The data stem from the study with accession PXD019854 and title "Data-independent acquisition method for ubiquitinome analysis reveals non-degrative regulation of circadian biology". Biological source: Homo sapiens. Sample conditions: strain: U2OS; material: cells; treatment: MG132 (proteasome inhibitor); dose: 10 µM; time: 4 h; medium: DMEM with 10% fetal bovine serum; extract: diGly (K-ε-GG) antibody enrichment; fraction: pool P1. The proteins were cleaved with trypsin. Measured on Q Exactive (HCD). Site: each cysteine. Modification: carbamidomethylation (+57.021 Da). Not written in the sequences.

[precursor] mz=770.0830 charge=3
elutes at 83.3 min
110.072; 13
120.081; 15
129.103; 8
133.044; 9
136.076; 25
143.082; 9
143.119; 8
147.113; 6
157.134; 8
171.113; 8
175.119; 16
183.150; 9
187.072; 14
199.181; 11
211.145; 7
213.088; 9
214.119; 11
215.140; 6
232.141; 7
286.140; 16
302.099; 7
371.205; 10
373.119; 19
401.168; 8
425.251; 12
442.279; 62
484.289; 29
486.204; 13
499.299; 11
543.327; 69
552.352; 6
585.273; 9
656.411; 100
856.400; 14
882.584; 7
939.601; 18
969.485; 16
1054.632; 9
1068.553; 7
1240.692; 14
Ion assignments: 133.044 [imm. C(cam)]; 143.119 [internal GL-CO]; 171.113 [internal GL]; 175.119 [y1]; 183.150 [internal LP-CO]; 187.072 [internal GE]; 211.145 [internal LP]; 213.088 [internal PD]; 215.140 [internal LT]; 232.141 [y2]; 286.140 [internal VGE]; 302.099 [internal GED]; 371.205 [b2]; 373.119 [internal PDC]; 401.168 [internal VGED]; 425.251 [y4-NH3]; 442.279 [y4]; 484.289 [b3]; 486.204 [internal LPDC]; 543.327 [y5]; 585.273 [internal PDCIV]; 656.411 [y6]; 856.400 [b6]; 882.584 [y8]; 939.601 [y9]; 969.485 [b7]; 1054.632 [y10]; 1068.553 [b8]; 1240.692 [y12]
Hits:
  K(gg)QLPDCIVGEDGLILTPLGR [very strong]
Formula: C100H170N28O32S; Precursor error: +0.7 ppm; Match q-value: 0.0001; From protein: Sphingomyelin phosphodiesterase 4 (SMPD4, Q9NXE4); Species: Homo sapiens; Observed mass: 2307.227 Da; Stretches of unproven order: K1-Q2, P4-C6, G9-E10, P17-L18